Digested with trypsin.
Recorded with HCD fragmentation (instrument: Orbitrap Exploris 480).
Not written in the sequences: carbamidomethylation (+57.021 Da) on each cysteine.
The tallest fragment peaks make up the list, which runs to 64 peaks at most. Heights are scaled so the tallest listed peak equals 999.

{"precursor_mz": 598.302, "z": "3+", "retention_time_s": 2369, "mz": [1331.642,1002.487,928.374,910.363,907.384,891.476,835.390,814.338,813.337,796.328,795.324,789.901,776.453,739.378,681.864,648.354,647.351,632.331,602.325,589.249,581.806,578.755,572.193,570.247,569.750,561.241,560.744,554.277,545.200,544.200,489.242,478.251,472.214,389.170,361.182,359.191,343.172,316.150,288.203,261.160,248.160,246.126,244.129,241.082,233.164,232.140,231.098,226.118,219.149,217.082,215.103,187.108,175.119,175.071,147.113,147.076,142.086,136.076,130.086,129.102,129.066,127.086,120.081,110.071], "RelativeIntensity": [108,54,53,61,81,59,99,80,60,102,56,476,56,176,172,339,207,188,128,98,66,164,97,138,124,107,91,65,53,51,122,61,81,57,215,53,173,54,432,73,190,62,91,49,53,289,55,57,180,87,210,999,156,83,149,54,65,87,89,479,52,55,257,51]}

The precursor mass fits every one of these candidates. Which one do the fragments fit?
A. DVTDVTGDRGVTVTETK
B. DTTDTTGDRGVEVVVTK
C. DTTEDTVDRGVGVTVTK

Option A. b and y ion matches: 10 for A, 3 for B and 3 for C.

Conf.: confident
Explained peaks: y1 147.113, y2 248.160, y4 478.251, y11^2+ 581.806, y12^2+ 632.331, y13^2+ 681.864, y14^2+ 739.378, y15^2+ 789.901, b2 215.103, b3 316.150, y1-H2O 129.102, y1-NH3 130.086, y3-H2O 359.191, a2 187.108